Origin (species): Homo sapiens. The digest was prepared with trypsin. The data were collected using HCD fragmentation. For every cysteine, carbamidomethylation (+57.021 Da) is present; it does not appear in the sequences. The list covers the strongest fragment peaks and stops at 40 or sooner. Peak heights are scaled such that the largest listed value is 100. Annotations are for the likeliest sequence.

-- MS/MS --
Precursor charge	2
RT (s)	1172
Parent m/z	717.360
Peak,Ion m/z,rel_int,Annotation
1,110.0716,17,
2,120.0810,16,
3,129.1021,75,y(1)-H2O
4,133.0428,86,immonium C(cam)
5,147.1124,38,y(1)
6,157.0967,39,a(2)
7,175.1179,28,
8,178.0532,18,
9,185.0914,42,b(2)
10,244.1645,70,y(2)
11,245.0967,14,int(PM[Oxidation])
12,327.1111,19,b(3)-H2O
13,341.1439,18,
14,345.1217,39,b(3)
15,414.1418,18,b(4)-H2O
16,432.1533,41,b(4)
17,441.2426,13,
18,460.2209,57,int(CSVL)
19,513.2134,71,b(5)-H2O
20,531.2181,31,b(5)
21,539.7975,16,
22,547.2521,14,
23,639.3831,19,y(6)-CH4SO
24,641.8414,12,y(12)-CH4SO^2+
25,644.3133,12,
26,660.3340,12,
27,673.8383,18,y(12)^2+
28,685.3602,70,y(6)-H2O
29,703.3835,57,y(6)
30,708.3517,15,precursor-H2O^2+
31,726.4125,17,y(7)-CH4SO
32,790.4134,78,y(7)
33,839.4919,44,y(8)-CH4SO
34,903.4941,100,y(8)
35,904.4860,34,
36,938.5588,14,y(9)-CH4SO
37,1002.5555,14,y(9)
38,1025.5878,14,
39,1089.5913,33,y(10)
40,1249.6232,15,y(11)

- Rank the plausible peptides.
  SPCSVLSPM[Oxidation]SKPK (near certain)

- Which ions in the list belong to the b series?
  b2, b3, b4 and b5.

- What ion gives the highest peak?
  m/z 903.4941 represents y(8), namely the last 8 residues (LSPMSKPK), charge 1+.